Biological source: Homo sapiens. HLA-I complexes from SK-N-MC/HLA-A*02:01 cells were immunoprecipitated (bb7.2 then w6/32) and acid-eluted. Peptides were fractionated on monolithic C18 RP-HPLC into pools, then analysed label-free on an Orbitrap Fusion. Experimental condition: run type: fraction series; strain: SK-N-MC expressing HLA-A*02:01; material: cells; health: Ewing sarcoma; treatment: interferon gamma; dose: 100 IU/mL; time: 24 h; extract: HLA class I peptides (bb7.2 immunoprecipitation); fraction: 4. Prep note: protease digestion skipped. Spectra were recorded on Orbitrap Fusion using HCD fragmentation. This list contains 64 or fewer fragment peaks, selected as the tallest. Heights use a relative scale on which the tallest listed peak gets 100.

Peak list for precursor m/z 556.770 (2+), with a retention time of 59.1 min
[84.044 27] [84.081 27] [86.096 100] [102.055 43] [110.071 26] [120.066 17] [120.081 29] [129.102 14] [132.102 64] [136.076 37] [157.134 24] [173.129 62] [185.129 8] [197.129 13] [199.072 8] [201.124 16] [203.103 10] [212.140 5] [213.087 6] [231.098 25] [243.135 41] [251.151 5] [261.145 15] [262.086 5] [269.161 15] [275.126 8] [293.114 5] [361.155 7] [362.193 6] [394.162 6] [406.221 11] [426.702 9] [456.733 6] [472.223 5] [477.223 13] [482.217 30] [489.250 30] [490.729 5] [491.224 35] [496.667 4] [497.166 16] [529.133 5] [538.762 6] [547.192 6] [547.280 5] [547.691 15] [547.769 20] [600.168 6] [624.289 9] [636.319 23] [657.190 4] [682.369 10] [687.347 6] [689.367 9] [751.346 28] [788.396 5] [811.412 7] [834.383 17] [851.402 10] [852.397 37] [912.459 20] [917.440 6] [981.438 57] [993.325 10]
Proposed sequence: KM(+15.99)NVFDTEL
Probability: 99%
Explained intensity: 64% | Backbone bonds with an ion: 5 of 8 | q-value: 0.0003 | From protein: Sarcoplasmic/endoplasmic reticulum calcium ATPase 2 (ATP2A2, P16615) | Protein positions: 451-459 | Organism: Homo sapiens
Ion assignments: 132.102 is y1+, 261.145 is y2+, 362.193 is y3+, 477.223 is y4+, 624.289 is y5+, 489.250 is b4+, 636.319 is b5+, 751.346 is b6+, 852.397 is b7+, 426.702 is b7++, 981.438 is b8+, 491.224 is b8++, 243.135 is y2-H2O+, 212.140 is b2-CH4SO+, 472.223 is b4-NH3+, 687.347 is b6-CH4SO+, 788.396 is b7-CH4SO+, 834.383 is b7-H2O+, 917.440 is b8-CH4SO+, 482.217 is b8-H2O++, 547.769 is parent-H2O++, 203.103 is internal-TE-CO, 213.087 is internal-TE-H2O, 231.098 is internal-TE, 262.086 is internal-M(+15.99)N, 361.155 is internal-M(+15.99)NV, 84.044 is Imm-E-H2O, 84.081 is Imm-K-NH3, 86.096 is Imm-L/I, 102.055 is Imm-E, 120.081 is Imm-F
Further peaks fit a co-eluting peptide: SLTEYIHHL/2 at m/z 556.79, with 201.124 is b2+, 269.161 is y2+, 406.221 is y3+, 682.369 is y5+, 811.412 is y6+, 912.459 is y7+